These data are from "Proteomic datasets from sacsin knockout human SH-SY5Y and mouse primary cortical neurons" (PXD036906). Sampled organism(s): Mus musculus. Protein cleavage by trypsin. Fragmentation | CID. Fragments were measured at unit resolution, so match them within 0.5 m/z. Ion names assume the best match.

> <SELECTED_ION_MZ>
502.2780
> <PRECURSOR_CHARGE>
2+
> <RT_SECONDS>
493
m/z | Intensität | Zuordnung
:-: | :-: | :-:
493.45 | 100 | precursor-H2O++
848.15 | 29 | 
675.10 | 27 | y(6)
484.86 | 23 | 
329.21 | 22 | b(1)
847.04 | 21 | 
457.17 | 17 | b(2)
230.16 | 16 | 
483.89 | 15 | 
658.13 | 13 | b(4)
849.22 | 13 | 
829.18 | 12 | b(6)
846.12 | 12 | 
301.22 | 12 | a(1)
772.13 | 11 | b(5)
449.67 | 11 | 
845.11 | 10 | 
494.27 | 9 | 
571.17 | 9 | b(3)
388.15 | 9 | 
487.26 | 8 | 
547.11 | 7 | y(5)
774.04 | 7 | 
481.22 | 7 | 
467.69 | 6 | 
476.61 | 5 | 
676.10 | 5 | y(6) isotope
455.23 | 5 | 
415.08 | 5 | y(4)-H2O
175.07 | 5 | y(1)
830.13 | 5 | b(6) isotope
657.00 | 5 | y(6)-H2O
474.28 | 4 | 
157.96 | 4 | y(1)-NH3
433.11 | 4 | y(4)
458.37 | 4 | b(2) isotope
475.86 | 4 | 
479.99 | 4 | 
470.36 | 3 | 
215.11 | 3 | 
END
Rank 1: [+229.1629]-VQNSNGR (prob. 0.99)
Mods: a TMT 6/10/11-plex tag on the N-terminus | Chemical formula: C37[13C]4H71N14[15N]O14 | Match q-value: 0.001 | Protein: Protein OSCP1 (Oscp1, Q8BHW2) | Species: Mus musculus | Measured neutral mass: 1002.541 Da | Order not fixed by the main ion series: none